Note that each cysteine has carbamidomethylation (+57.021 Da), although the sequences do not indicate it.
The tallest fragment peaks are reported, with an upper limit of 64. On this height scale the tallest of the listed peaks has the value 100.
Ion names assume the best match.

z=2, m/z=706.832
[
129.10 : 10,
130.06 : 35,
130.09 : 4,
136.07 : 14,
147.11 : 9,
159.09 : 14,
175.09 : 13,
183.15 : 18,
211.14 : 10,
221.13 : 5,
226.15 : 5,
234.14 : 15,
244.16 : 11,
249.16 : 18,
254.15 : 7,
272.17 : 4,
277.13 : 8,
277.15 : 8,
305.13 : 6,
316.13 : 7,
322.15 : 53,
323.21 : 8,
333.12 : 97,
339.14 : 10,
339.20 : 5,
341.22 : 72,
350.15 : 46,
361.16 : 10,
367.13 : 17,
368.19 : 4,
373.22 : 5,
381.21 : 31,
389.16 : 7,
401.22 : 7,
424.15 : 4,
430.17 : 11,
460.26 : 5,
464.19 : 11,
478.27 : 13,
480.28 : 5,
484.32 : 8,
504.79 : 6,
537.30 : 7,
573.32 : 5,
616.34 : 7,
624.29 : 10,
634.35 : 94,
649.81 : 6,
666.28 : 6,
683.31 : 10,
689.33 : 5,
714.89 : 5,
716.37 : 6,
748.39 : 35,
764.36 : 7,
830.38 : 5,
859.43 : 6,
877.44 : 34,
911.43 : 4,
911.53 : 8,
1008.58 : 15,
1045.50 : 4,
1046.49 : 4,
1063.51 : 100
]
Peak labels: y1 +K 147.11; y2 +S 234.14; y3 +F 381.21; y4 +V 480.28; y5 +G 537.30; y6 +P 634.35; y7 +N 748.39; y8 +E 877.44; y9 +W 1063.51; b2 +FW(ox) 350.15; y1-H2O 129.10; y1-NH3 130.09; y6-H2O 616.34; y8-H2O 859.43; y9-H2O 1045.50; y9-NH3 1046.49; y10-H2O²⁺ 624.29; a2 322.15; PGV internal 254.15; WE internal 316.13; W(ox)W-CO internal 361.16; NPGV internal 368.19; W(ox)W internal 389.16; PGVF internal 401.22; WEN internal 430.17; imm(W) 159.09
Candidate: FW(ox)WENPGVFSK - moderate, 75%
Precursor neutral mass: 1411.649 Da

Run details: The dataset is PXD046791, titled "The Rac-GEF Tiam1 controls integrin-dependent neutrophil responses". Organism(s): Mus musculus. Experimental condition: material: neutrophils; treatment: fMLP; bait GST-Rac1-G15A; extract: GST-Rac1-G15A pull-down, high-pH reversed-phase fractions. Digestion was done with trypsin. Acquired on Orbitrap Fusion Lumos with HCD.